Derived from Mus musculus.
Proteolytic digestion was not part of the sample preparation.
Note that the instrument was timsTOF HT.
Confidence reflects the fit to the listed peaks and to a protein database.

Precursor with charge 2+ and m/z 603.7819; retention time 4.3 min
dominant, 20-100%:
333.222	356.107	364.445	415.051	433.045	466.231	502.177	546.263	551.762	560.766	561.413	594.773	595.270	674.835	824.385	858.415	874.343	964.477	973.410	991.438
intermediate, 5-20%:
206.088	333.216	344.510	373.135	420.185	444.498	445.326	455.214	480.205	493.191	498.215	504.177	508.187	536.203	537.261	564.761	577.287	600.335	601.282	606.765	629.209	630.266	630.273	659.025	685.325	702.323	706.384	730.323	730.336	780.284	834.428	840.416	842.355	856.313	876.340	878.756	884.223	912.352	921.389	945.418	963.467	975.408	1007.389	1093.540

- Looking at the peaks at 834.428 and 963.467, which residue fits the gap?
  The residue mass of glutamate (E) is 129.043, which matches the gap of 129.039.

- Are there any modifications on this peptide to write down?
  No reportable modification.

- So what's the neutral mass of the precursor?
  1205.549 Da, obtained as 2 × (m/z − 1.00728).

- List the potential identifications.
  {"DQEEKEDVKS": "very strong, 99%"}

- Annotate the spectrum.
  333.216: y3, 356.107: b3-NH3, 373.135: b3, 502.177: b4, 537.261: y9-H2O^2, 546.263: y9^2, 577.287: y5, 594.773: precursor-H2O^2, 595.270: precursor-NH3^2, 630.273: b5, 834.428: y7, 874.343: b7, 945.418: a8, 963.467: y8, 973.410: b8